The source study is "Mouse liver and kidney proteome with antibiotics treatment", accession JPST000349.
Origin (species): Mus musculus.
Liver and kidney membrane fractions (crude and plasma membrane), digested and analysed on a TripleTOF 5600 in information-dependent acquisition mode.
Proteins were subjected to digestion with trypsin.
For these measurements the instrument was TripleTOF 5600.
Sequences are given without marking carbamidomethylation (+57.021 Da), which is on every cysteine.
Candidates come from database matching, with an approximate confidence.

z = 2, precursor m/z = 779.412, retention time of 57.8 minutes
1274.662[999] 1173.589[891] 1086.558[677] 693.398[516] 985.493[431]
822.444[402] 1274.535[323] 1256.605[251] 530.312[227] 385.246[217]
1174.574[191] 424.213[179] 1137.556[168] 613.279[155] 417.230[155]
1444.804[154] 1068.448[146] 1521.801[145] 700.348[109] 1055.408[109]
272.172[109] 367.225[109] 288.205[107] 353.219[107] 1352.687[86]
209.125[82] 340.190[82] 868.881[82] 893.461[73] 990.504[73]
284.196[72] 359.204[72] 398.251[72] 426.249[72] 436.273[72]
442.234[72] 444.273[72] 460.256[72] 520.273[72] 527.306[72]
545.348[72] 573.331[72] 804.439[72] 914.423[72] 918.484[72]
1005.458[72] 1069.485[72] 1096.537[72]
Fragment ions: y(2) +LR 288.205; y(5) +YLE 693.398; y(6) +E 822.444; y(7) +Y 985.493; y(8) +T 1086.558; y(9) +S 1173.589; b(3) +LGI 284.196; b(4) +T 385.246; b(6) +ST 573.331; y(6)-H2O 804.439
Assignment: LGITSTYEYLELR
Confidence: confident
Modified residues: none | Molecular formula: C71H112N16O23 | Share of listed intensity explained: 40% | Taxon: Mus musculus | Observed mass: 1556.809 Da | Residues the ladder does not order: L1-I3, Y9-E11, L12-R13